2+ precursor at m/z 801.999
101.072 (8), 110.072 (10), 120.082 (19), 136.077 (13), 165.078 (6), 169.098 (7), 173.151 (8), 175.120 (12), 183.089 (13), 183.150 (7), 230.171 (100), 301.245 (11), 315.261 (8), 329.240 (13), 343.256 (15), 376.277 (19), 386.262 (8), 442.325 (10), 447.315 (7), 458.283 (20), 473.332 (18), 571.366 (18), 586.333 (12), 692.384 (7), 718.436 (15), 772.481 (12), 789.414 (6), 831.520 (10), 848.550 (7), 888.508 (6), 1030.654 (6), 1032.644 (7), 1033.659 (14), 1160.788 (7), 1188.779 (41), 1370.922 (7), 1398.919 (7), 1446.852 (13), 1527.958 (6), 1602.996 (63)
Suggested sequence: [+229.1629]-VEIFLK[+229.1629]PIQ[+0.9840]G
Chance of being right: 99%
Matched intensity: 58%; Bonds covered: 8 of 9; Protein's organism: Cupriavidus necator; Observed mass: 1601.983 Da
Assigned peaks:
F immonium 120.082
whole tag 230.171
a1 301.245
b1 329.240
b2 458.283
b3 571.366
b4 718.436
y5 772.481
b5 831.520
a6 1160.788
b6 1188.779
a8 1370.922
b8 1398.919
b9 1527.958
parent 1602.996

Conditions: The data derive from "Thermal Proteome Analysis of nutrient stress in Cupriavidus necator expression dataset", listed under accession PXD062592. The sample material stems from Cupriavidus necator H16. Recorded for this sample: strain: H16; material: cells. Cleaved with trypsin. Measurements were performed with Q Exactive as the instrument. Charge deconvolution was applied to those fragments whose charge was readable.